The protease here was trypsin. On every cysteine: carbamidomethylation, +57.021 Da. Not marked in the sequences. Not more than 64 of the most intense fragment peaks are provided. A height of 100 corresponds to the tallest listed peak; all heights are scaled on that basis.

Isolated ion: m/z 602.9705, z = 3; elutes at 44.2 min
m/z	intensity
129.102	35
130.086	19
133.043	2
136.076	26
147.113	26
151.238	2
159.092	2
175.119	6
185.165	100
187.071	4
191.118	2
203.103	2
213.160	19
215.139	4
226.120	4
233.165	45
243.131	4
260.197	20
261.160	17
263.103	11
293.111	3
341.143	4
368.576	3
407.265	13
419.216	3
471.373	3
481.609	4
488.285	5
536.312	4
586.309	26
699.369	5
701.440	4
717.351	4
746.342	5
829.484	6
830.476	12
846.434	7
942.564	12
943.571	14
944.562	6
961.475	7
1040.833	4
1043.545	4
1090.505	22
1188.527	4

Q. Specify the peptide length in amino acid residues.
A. Residues: 14.

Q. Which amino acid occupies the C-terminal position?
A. The residue is lysine (K).

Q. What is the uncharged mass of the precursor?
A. 1805.890 Da, from (m/z − 1.00728) × 3.

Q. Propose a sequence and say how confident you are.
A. VIFDNKEDFYEFLK
Match confidence: secure, 99%

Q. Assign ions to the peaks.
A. 147.113 y1 +K; 260.197 y2 +L; 407.265 y3 +F; 536.312 y4 +E; 699.369 y5 +Y; 1090.505 y8 +EDF; 213.160 b2 +VI; 846.434 b7; 961.475 b8 +D; 129.102 y1-H2O; 130.086 y1-NH3; 185.165 a2; 233.165 internal IF-CO; 261.160 internal IF; 263.103 internal FD; 293.111 internal YE; 136.076 Imm-Y

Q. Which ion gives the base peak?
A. Ion a2 is the peak at m/z 185.165: the first 2 residues (VI), charge 1+, minus CO.

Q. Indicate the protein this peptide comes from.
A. Histidine kinase (HPATCC43504_00038, A0AAD1DB59, Helicobacter pylori), residues 148 to 161; the same sequence is also encoded elsewhere (other genes: 29).